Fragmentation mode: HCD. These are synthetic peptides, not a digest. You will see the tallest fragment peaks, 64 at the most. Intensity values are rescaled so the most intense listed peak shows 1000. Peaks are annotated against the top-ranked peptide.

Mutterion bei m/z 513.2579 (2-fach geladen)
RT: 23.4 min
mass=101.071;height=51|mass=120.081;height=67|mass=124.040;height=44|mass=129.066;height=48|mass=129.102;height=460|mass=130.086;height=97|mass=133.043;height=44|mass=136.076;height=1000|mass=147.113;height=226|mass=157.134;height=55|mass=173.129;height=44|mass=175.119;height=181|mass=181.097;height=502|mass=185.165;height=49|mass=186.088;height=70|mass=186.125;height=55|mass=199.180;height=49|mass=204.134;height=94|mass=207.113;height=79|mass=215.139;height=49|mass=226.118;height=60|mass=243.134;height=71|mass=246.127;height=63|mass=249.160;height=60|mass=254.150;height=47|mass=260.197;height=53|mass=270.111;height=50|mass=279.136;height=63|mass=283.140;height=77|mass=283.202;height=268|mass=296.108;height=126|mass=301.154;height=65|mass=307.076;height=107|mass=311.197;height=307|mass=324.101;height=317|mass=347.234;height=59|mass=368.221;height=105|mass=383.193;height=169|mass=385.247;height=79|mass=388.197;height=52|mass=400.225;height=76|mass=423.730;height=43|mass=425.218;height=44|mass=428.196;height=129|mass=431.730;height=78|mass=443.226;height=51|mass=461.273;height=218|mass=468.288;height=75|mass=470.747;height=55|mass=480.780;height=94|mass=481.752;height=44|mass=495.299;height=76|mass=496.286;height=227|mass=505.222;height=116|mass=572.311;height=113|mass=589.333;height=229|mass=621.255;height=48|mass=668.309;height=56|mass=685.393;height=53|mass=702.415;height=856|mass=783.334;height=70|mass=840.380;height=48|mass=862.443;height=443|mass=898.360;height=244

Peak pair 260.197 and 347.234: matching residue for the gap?
The residue matching the gap of 87.037 is serine (S), residue mass 87.032.

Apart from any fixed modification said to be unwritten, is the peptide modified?
Yes, carbamidomethylation on C2.

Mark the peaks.
147.113: y1+, 260.197: y2+, 347.234: y3+, 461.273: y4+, 589.333: y5+, 702.415: y6+, 862.443: y7+, 431.730: y7++, 324.101: b2+, 129.102: y1-H2O+, 130.086: y1-NH3+, 572.311: y5-NH3+, 685.393: y6-NH3+, 296.108: a2+, 443.226: internal LQNS, 101.071: imm(Q), 133.043: imm(C(cam)), 136.076: imm(Y)

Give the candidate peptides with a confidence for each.
YC[+57.0215]LQNSLK
Certainty: 99%

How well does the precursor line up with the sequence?
Calculated m/z: 513.2579; error: +0.1 ppm.